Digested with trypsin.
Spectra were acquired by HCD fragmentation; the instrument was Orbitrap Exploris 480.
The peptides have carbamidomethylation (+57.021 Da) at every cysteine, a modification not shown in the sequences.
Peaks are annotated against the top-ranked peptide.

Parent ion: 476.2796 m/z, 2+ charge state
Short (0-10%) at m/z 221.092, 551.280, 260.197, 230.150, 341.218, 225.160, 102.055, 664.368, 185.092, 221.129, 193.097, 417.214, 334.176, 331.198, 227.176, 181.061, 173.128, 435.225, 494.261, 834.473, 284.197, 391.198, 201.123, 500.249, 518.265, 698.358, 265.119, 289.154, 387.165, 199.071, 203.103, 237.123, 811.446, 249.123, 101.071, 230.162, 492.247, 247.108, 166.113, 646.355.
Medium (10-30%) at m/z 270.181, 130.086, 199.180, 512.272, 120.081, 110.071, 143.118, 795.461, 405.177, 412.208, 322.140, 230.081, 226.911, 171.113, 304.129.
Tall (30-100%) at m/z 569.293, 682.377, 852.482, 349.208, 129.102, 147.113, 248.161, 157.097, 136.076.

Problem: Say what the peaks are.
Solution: 569.293 [y5], 682.377 [y6], 852.482 [y8], 349.208 [y3], 129.102 [a2], 147.113 [y1], 248.161 [y2], 157.097 [b2], 136.076 [imm. Y], 270.181 [b3], 130.086 [y1-NH3], 199.180 [int II-CO], 512.272 [y4], 143.118 [int GI-CO], 795.461 [y7], 322.140 [int GYT], 171.113 [int GI], 304.129 [int GYT-H2O], 221.092 [int GY], 551.280 [y5-H2O], 230.150 [y2-H2O], 341.218 [int GIIG], 664.368 [y6-H2O], 185.092 [int TT-H2O], 193.097 [int GY-CO], 334.176 [int IGY], 331.198 [y3-H2O], 227.176 [int II], 435.225 [int IGYT], 494.261 [y4-H2O], 834.473 [y8-H2O], 284.197 [int GII], 265.119 [int YT], 203.103 [int TT], 237.123 [int YT-CO], 247.108 [int YT-H2O]

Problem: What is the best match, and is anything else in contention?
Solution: {"VGIIGYTTK": "firm"}

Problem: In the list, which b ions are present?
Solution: b2 and b3.

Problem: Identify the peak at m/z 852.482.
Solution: m/z 852.482 is labelled y8, which refers to the last 8 residues (GIIGYTTK), charge 1+.